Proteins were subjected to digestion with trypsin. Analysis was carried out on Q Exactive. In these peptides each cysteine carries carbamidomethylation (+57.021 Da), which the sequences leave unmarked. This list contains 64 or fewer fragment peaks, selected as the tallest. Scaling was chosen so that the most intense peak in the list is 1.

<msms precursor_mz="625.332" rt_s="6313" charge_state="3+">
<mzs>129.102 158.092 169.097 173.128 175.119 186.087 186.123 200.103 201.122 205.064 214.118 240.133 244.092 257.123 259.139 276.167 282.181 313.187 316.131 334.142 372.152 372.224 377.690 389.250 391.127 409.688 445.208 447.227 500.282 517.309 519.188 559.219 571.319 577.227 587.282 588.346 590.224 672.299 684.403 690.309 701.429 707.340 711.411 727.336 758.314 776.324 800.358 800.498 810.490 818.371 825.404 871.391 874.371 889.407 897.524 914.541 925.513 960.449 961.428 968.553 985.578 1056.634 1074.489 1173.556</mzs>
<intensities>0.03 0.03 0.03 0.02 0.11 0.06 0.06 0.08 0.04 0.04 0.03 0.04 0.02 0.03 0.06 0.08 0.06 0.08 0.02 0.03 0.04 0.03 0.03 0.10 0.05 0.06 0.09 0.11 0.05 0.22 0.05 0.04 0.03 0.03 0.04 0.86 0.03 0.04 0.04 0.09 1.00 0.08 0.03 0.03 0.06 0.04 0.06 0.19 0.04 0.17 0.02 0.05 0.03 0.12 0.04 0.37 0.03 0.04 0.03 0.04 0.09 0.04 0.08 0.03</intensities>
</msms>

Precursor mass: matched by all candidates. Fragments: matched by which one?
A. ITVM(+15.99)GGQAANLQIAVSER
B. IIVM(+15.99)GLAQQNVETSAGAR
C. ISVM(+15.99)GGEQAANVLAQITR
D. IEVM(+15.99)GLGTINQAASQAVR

C, sequence ISVM(+15.99)GGEQAANVLAQITR. Tally of matched b and y ions: 1 for A, 1 for B, 17 for C and 1 for D.

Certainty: 99%
Peak labels: 175.12 y1 +R | 276.17 y2 +T | 389.25 y3 +I | 517.31 y4 +Q | 588.35 y5 +A | 701.43 y6 +L | 800.50 y7 +V | 914.54 y8 +N | 985.58 y9 +A | 201.12 b2 +IS | 447.23 b4 +VM(+15.99) | 690.31 b7 +GGE | 818.37 b8 +Q | 889.41 b9 +A | 960.45 b10 +A | 1074.49 b11 +N | 1173.56 b12 +V | 158.09 y1-NH3 | 259.14 y2-NH3 | 372.22 y3-NH3 | 186.12 y3-H2O^2 | 500.28 y4-NH3 | 571.32 y5-NH3 | 684.40 y6-NH3 | 968.55 y9-NH3 | 282.18 b3-H2O | 672.30 b7-H2O | 800.36 b8-H2O | 825.40 b9-CH4SO | 871.39 b9-H2O | 173.13 a2 | 186.09 internal AN | 200.10 internal QA | 205.06 internal M(+15.99)G | 214.12 internal NV | 244.09 internal GGE | 257.12 internal AAN | 313.19 internal LAQ | 316.13 internal SVM(+15.99)-H2O | 334.14 internal SVM(+15.99) | 372.15 internal GGEQ | 391.13 internal M(+15.99)GGE